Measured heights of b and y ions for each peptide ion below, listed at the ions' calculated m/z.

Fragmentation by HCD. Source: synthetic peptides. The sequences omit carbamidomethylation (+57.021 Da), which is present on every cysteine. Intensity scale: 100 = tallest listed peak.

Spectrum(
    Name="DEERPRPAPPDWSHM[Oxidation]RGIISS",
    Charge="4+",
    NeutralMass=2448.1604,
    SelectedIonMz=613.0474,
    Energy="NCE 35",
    ions={630.802: (100.00, "b11++"), 193.082: (40.31, "y2"), 106.050: (38.35, "y1"), 476.236: (20.31, "b8++"), 245.077: (12.01, "b2"), 392.191: (11.30, "b6++"), 573.289: (10.56, "b10++"), 677.646: (10.50, "b17+++"), 767.358: (10.21, "b13++"), 715.341: (7.84, "b18+++"), 723.842: (6.18, "b12++"), 524.762: (3.57, "b9++"), 458.737: (3.14, "y8++"), 779.408: (2.93, "y7"), 502.253: (2.87, "y9++"), 306.160: (2.77, "y8+++"), 306.166: (2.77, "y3"), 701.333: (2.74, "y12++"), 753.036: (2.52, "b19+++"), 390.208: (2.42, "y7++"), 500.242: (2.12, "y13+++"), 658.639: (2.08, "b16+++"), 835.887: (2.07, "b14++"), 916.467: (1.52, "y8"), 749.859: (1.33, "y13++"), 317.826: (0.95, "b8+++"), 374.119: (0.72, "b3")}
)

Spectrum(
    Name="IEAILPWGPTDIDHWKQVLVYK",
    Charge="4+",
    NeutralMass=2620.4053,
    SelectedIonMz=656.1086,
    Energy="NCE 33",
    ions={899.978: (100.00, "y15++"), 314.171: (63.77, "b3"), 427.255: (57.13, "b4"), 871.467: (56.84, "y14++"), 243.134: (51.32, "b2"), 822.941: (38.70, "y13++"), 310.176: (38.62, "y2"), 581.314: (38.09, "y14+++"), 694.698: (37.16, "y17+++"), 1041.544: (30.47, "y17++"), 540.339: (28.98, "b5"), 993.018: (24.10, "y16++"), 714.904: (16.41, "y11++"), 409.245: (15.72, "y3"), 772.417: (15.71, "y12++"), 147.113: (14.14, "y1"), 637.392: (14.09, "b6"), 522.329: (9.28, "y4"), 877.551: (9.25, "y7"), 600.848: (8.49, "y9++"), 600.321: (7.78, "y15+++"), 732.393: (7.01, "y18+++"), 749.456: (5.86, "y6"), 1200.689: (5.56, "y9"), 1315.716: (5.47, "y10"), 621.397: (5.45, "y5"), 658.362: (5.41, "y10++"), 880.493: (4.69, "b8"), 1063.630: (4.51, "y8")}
)

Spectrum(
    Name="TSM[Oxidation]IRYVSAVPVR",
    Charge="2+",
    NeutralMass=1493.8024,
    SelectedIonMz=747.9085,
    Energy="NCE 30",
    ions={175.119: (100.00, "y1"), 371.240: (47.63, "y3"), 1124.577: (45.83, "b10"), 890.509: (37.84, "y8"), 628.378: (34.30, "y6"), 580.351: (24.33, "y10++"), 727.446: (22.68, "y7"), 1320.698: (16.50, "b12"), 541.346: (11.72, "y5"), 1025.508: (9.10, "b9"), 336.122: (7.71, "b3"), 189.087: (7.61, "b2"), 470.309: (6.77, "y4"), 605.308: (5.93, "b5"), 523.809: (5.62, "y9++")}
)

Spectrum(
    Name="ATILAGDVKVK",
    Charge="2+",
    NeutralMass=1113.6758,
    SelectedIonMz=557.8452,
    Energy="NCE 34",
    ions={716.430: (100.00, "y7"), 829.514: (72.36, "y8"), 645.393: (47.92, "y6"), 473.345: (20.83, "y4"), 173.092: (18.38, "b2"), 942.598: (17.60, "y9"), 286.176: (15.81, "b3"), 374.276: (13.15, "y3"), 399.260: (9.16, "b4"), 246.181: (6.18, "y2"), 415.261: (6.12, "y8++"), 147.113: (5.50, "y1"), 471.803: (4.54, "y9++"), 588.372: (3.71, "y5"), 358.719: (1.90, "y7++"), 968.578: (1.29, "b10"), 522.327: (1.10, "y10++"), 642.346: (0.96, "b7"), 470.297: (0.92, "b5"), 1043.646: (0.67, "y10"), 527.319: (0.60, "b6")}
)

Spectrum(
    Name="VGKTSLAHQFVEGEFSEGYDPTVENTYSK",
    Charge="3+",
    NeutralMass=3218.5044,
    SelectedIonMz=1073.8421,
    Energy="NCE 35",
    ions={1038.510: (100.00, "y9"), 741.341: (41.41, "y6"), 612.299: (30.15, "y5"), 234.145: (25.02, "y2"), 1153.537: (20.03, "y10"), 1168.647: (19.10, "b11"), 498.256: (18.03, "y4"), 840.410: (16.19, "y7"), 1373.622: (15.45, "y12"), 1483.754: (14.83, "b14"), 922.510: (13.75, "b9"), 397.208: (12.49, "y3"), 794.452: (12.30, "b8"), 519.759: (12.16, "y9++"), 461.759: (11.22, "b9++"), 147.113: (10.93, "y1"), 199.108: (10.34, "y3++"), 941.457: (9.02, "y8"), 1069.579: (8.95, "b10"), 657.393: (8.19, "b7"), 1297.690: (8.11, "b12"), 677.859: (7.94, "b13++")}
)

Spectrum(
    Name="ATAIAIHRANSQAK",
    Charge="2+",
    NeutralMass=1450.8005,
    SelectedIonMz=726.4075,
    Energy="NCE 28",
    ions={653.355: (100.00, "b13++"), 911.481: (61.72, "y8"), 548.305: (49.10, "y10++"), 617.836: (43.36, "b12++"), 1095.602: (42.50, "y10"), 244.129: (40.55, "b3"), 428.250: (40.11, "b5"), 604.847: (36.13, "y11++"), 640.365: (34.38, "y12++"), 774.422: (26.90, "y7"), 834.494: (26.12, "b8")}
)

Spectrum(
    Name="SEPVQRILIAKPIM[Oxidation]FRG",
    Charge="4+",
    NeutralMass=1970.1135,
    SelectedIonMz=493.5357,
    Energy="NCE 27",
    ions={585.687: (100.00, "y15+++"), 217.082: (17.57, "b2"), 736.381: (12.16, "y6"), 368.694: (8.81, "y6++"), 520.313: (8.06, "y13+++"), 553.336: (7.75, "y14+++"), 524.802: (3.19, "y9++"), 581.344: (2.19, "y10++"), 432.742: (2.19, "y7++"), 468.260: (2.02, "y8++"), 580.667: (1.15, "b15+++"), 810.447: (1.10, "b7"), 526.244: (1.01, "y4"), 477.627: (0.98, "y12+++"), 639.328: (0.95, "y5"), 935.513: (0.85, "y8"), 864.476: (0.55, "y7"), 779.966: (0.54, "y13++"), 637.886: (0.54, "y11++"), 405.727: (0.52, "b7++"), 923.531: (0.47, "b8"), 628.701: (0.45, "y16+++"), 554.330: (0.32, "b10++")}
)

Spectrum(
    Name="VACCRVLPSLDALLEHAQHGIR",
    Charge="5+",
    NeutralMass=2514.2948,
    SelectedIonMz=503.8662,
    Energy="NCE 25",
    ions={530.786: (100.00, "y9++"), 552.965: (89.11, "y15+++"), 680.360: (54.54, "y12++"), 587.328: (43.38, "y10++"), 859.428: (35.69, "b7"), 622.847: (35.23, "y11++"), 474.244: (32.91, "y8++"), 430.217: (30.10, "b7++"), 636.315: (29.66, "b11++"), 671.834: (24.69, "b12++"), 522.260: (23.46, "b9++"), 409.723: (19.78, "y7++"), 415.567: (19.21, "y11+++"), 373.675: (18.65, "b6++"), 780.418: (16.94, "y14++"), 391.888: (16.37, "y10+++"), 746.344: (14.27, "b6"), 681.379: (13.87, "y6"), 478.744: (13.17, "b8++"), 453.909: (13.13, "y12+++"), 345.224: (11.57, "y3"), 728.376: (8.88, "b13++"), 482.283: (8.05, "y4"), 354.193: (7.29, "y9+++"), 736.902: (7.14, "y13++"), 578.802: (7.04, "b10++"), 828.944: (6.05, "y15++"), 171.113: (5.57, "b2"), 175.119: (3.85, "y1")}
)

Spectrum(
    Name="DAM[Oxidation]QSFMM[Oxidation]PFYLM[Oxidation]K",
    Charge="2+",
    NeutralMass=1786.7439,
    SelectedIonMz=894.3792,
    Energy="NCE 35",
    ions={814.417: (100.00, "y6"), 334.107: (87.16, "b3"), 294.148: (77.00, "y2"), 407.232: (67.77, "y3"), 147.113: (52.54, "y1"), 570.296: (42.38, "y4"), 187.071: (24.38, "b2"), 549.197: (19.13, "b5"), 961.452: (14.22, "y7"), 462.165: (12.10, "b4"), 1092.493: (11.95, "y8"), 827.306: (8.75, "b7"), 1326.593: (8.51, "y10")}
)

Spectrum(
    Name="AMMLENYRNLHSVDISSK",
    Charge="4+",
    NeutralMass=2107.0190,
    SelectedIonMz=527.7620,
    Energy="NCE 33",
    ions={635.988: (100.00, "y16+++"), 592.308: (62.11, "y15+++"), 831.416: (57.03, "y14++"), 735.388: (51.17, "y7"), 887.958: (44.26, "y15++"), 147.113: (39.82, "y1"), 203.085: (35.67, "b2"), 434.261: (32.98, "y4"), 321.177: (27.25, "y3"), 766.894: (22.97, "y13++"), 234.145: (22.46, "y2"), 648.356: (17.85, "y6"), 549.288: (16.69, "y5"), 554.613: (14.76, "y14+++"), 872.447: (13.26, "y8"), 679.668: (11.80, "y17+++"), 550.291: (10.88, "y10++"), 709.873: (9.38, "y12++"), 436.727: (9.33, "y8++"), 953.478: (7.66, "y16++"), 334.125: (4.76, "b3"), 493.269: (4.30, "y9++"), 837.890: (3.67, "b14++"), 511.599: (3.37, "y13+++")}
)

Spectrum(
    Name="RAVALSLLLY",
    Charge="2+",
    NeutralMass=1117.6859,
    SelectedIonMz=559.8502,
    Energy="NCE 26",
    ions={824.535: (100.00, "b8"), 711.451: (46.70, "b7"), 412.771: (36.60, "b8++"), 295.165: (25.37, "y2"), 937.619: (23.43, "b9"), 356.229: (16.93, "b7++"), 182.081: (16.31, "y1"), 469.313: (5.37, "b9++"), 598.367: (5.25, "b6"), 511.335: (2.95, "b5"), 408.249: (1.61, "y3")}
)

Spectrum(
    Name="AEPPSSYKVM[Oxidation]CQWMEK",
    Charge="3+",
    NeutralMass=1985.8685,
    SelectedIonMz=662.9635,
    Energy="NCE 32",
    ions={845.375: (100.00, "y13++"), 147.113: (66.53, "y1"), 298.140: (60.39, "b3"), 796.849: (48.80, "y12++"), 201.087: (37.88, "b2"), 276.155: (35.85, "y2"), 893.902: (30.56, "y14++"), 407.196: (19.54, "y3"), 753.333: (14.61, "y11++"), 1028.400: (14.07, "y7"), 721.334: (11.09, "y5"), 881.364: (11.00, "y6"), 628.285: (9.44, "y9++"), 709.817: (8.96, "y10++"), 1127.468: (8.28, "y8"), 1255.563: (6.70, "y9")}
)